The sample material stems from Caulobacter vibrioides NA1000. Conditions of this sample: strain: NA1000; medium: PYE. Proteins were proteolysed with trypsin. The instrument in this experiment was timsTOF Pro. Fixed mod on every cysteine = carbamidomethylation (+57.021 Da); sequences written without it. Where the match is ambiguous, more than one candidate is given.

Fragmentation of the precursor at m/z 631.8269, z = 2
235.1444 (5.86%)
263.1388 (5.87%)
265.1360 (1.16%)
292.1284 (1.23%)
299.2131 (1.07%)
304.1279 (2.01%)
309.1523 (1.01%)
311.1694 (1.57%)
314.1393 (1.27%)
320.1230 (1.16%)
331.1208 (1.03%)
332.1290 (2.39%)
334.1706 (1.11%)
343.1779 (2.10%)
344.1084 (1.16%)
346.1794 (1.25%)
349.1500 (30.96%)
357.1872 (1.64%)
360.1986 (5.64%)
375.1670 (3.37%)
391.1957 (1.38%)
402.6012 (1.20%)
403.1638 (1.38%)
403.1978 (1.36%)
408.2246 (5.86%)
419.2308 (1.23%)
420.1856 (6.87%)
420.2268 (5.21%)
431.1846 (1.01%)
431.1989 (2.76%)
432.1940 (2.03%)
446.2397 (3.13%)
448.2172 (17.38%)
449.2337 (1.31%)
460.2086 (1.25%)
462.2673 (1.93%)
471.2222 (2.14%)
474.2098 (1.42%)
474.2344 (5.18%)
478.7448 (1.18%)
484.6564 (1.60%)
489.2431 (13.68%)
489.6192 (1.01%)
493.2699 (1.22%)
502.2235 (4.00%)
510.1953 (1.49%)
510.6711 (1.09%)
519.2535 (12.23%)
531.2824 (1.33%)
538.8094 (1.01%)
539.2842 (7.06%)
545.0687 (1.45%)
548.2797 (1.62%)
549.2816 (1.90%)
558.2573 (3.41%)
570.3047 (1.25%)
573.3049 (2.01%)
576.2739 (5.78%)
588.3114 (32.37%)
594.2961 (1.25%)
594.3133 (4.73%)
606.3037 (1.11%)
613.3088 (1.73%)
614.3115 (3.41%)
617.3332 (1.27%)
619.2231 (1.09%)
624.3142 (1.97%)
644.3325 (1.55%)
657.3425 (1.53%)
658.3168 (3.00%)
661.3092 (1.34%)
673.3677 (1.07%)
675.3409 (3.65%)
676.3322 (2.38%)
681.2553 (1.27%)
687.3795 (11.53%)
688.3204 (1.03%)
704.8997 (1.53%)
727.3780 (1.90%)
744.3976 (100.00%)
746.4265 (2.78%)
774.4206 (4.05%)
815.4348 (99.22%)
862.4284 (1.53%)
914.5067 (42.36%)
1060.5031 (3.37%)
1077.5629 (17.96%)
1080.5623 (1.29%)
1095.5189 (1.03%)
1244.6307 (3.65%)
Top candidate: GQYVAGVVEGGAR (confidence 99%)
Elemental formula: C54H87N17O18; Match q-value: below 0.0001; Protein's organism: Caulobacter vibrioides; Measured neutral mass: 1261.639 Da
Assignments: 235.14 = int(YV-CO), 263.14 = int(YV), 292.13 = int(QY), 332.13 = b3-NH3, 343.18 = y4-NH3, 349.15 = b3, 360.20 = y4, 391.20 = int(QYV), 408.22 = y9 2+, 431.20 = b4-NH3, 448.22 = b4, 471.22 = y5-H2O, 489.24 = y5, 502.22 = b5-NH3, 519.25 = b5, 539.28 = y11 2+, 548.28 = a6, 558.26 = b6-H2O, 570.30 = y6-H2O, 576.27 = b6, 588.31 = y6, 594.31 = y12-H2O 2+, 657.34 = b7-H2O, 658.32 = b7-NH3, 675.34 = b7, 687.38 = y7, 727.38 = y8-NH3, 744.40 = y8, 774.42 = b8, 815.43 = y9, 914.51 = y10, 1077.56 = y11